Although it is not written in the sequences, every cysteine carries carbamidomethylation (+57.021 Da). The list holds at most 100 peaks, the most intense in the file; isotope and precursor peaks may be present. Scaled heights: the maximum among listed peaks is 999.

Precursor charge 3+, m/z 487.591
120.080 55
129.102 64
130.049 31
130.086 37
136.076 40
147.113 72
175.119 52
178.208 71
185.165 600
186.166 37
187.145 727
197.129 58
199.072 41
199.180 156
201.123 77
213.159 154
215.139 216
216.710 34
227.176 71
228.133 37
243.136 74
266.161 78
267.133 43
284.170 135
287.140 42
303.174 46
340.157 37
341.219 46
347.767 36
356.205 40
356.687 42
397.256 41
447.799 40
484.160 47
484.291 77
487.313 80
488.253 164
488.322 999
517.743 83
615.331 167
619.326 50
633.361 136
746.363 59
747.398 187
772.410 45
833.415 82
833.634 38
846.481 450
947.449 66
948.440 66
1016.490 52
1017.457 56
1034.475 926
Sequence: LVTISNSMMSLHK [almost certain]
Chemical formula: C62H109N17O19S2; Monoisotopic mass: 1459.7527 Da; Explained intensity: 53%; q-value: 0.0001; Precursor neutral mass: 1459.751 Da
What each peak is: y1-H2O 129.102, y1-NH3 130.086, y1 147.113, a2 185.165, a2 isotope 186.166, TI-CO internal 187.145, TI-H2O internal 197.129, VT internal 201.123, b2 213.159, TI internal 215.139, y2-H2O 266.161, y2 284.170, y3 397.256, y4 484.291, y9++ 517.743, y5 615.331, y6 746.363, y7 833.415, y8 947.449, y9-NH3 1017.457, y9 1034.475

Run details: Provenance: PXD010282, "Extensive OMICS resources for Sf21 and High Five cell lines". The study's record names Spodoptera frugiperda and Trichoplusia ni. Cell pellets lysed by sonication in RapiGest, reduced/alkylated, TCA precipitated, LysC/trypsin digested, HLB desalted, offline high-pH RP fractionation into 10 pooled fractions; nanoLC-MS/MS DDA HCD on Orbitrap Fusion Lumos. Cleavage enzyme: trypsin. Fragment peaks have been charge-reduced to 1+ wherever their charge could be determined.